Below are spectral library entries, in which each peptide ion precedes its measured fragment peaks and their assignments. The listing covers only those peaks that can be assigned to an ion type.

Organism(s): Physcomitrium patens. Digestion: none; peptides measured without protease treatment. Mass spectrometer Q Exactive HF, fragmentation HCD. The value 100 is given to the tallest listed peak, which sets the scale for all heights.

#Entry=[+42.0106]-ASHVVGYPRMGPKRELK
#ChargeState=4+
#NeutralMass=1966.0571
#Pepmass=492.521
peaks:
225.098; 26 = SH internal
260.197; 23 = y2+
338.146; 44 = b3+
437.214; 22 = b4+
442.502; 46 = y15++++
442.752; 26 = y15++++ iso1
464.260; 65 = y16++++
464.510; 69 = y16++++ iso1
488.019; 78 = prec-H2O++++
488.270; 100 = prec-NH3++++
510.957; 46 = y13+++
543.981; 25 = y14+++
569.965; 35 = b15+++
570.299; 48 = b15+++ iso1
589.667; 39 = y15+++
597.844; 17 = y10-NH3++
606.357; 32 = y10++
607.657; 18 = b16+++
607.992; 23 = b16+++ iso1
618.677; 25 = y16+++
716.399; 83 = y12++
765.933; 31 = y13++
766.433; 49 = y13++ iso1
815.467; 22 = y14++
Assignment confidence: 99%

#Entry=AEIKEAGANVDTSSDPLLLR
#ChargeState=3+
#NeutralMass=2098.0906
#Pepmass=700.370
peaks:
173.092; 13 = a2+
175.119; 7 = y1+
201.087; 17 = b2+
217.082; 6 = DT internal
288.203; 6 = y2+
306.216; 9 = y5++
401.287; 5 = y3+
442.244; 10 = y8-NH3++
442.728; 15 = b9++
492.262; 5 = b10++
549.790; 5 = y10-H2O++
611.425; 100 = y5+
642.347; 12 = b6+
726.452; 19 = y6+
770.406; 20 = b8+
813.484; 38 = y7+
867.423; 11 = b9-NH3+
884.449; 46 = b9+
900.516; 45 = y8+
983.520; 10 = b10+
1001.563; 35 = y9+
1116.590; 51 = y10+
Assignment confidence: 99%